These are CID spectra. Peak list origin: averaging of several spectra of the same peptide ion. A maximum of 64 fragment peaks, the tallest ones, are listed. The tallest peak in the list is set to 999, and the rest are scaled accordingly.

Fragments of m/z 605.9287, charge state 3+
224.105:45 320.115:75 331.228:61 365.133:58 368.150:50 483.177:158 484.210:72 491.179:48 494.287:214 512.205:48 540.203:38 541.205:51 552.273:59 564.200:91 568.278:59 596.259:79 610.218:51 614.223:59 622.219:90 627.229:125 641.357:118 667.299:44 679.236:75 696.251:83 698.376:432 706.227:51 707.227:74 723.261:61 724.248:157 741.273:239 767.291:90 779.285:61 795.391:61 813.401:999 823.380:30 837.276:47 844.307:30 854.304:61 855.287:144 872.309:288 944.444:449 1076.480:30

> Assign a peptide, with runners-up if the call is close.
SYNFDNMMDGFYIAK
Reliability: 99%

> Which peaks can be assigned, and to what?
331.228 y3, 494.287 y4, 641.357 y5, 698.376 y6, 813.401 y7, 944.444 y8, 512.205 b4, 627.229 b5, 741.273 b6, 872.309 b7, 795.391 y7-H2O, 723.261 b6-H2O, 724.248 b6-NH3, 854.304 b7-H2O, 855.287 b7-NH3, 484.210 a4, 844.307 a7, 320.115 internal DGF, 368.150 internal GFY, 483.177 internal DGFY, 491.179 internal NFDN, 540.203 internal YNFD

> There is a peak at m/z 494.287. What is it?
The signal at m/z 494.287 corresponds to y4, namely the last 4 residues (YIAK), charge 1+.

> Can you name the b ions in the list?
b4, b5, b6 and b7.